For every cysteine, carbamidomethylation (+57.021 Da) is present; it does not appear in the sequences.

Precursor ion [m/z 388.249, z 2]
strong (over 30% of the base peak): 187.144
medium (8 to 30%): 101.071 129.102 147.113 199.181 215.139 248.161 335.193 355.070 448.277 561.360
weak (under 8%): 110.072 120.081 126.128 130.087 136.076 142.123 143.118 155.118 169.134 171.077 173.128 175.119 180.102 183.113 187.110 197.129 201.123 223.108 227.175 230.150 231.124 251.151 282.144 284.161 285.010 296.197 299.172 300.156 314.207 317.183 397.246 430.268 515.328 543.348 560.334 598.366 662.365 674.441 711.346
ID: TIILSTK
Assignment confidence: low, 50%
Alternatives: TILLSTK [low, 50%]
Mass alone cannot separate the I and L versions.
Measured neutral mass: 774.483 Da
Annotated peaks under the best match: 129.102 y1-H2O; 130.087 y1-NH3; 147.113 y1; 173.128 LS-CO internal; 183.113 LS-H2O internal; 187.144 a2; 197.129 b2-H2O; 199.181 II-CO internal; 201.123 LS internal; 215.139 b2; 227.175 II internal; 230.150 y2-H2O; 248.161 y2; 296.197 ILS-H2O internal; 314.207 ILS internal; 317.183 y3-H2O; 335.193 y3; 430.268 y4-H2O; 448.277 y4; 543.348 y5-H2O; 561.360 y5; 674.441 y6

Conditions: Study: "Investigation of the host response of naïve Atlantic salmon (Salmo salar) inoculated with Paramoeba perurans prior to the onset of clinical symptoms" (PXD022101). The sample was obtained from Salmo salar. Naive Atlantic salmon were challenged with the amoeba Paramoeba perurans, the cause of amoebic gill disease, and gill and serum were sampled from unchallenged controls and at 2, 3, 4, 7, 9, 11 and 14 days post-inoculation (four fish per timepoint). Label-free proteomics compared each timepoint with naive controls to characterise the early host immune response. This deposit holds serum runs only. Recorded for this sample: material: blood serum. Proteins were digested with trypsin. Tandem mass spectra were obtained on Q Exactive by means of HCD fragmentation.